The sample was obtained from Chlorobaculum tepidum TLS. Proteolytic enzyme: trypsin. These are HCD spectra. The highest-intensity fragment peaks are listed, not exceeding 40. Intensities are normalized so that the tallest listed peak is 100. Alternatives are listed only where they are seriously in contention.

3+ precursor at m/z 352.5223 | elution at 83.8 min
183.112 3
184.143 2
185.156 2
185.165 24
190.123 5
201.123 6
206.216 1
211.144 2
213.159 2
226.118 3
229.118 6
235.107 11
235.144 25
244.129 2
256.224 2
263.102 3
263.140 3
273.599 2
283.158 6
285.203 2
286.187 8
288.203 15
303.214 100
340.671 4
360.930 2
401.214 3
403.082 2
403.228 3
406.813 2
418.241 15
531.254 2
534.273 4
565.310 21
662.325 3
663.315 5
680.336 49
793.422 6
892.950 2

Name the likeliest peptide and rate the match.
YVIDFDKR
Match probability: 99%

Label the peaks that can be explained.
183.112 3 unassigned
184.143 2 unassigned
185.156 2 unassigned
185.165 24 internal-VI-28
190.123 5 unassigned
201.123 6 internal-ID-28
206.216 1 unassigned
211.144 2 unassigned
213.159 2 internal-VI
226.118 3 unassigned
229.118 6 internal-ID
235.107 11 internal-DF-28
235.144 25 a2
244.129 2 internal-DK
256.224 2 unassigned
263.102 3 internal-DF
263.140 3 b2
273.599 2 unassigned
283.158 6 y4^2+
285.203 2 y2-18
286.187 8 y2-17
288.203 15 unassigned
303.214 100 y2
340.671 4 y5^2+
360.930 2 unassigned
401.214 3 y3-17
403.082 2 unassigned
403.228 3 unassigned
406.813 2 unassigned
418.241 15 y3
531.254 2 unassigned
534.273 4 unassigned
565.310 21 y4
662.325 3 y5-18
663.315 5 y5-17
680.336 49 y5
793.422 6 y6
892.950 2 unassigned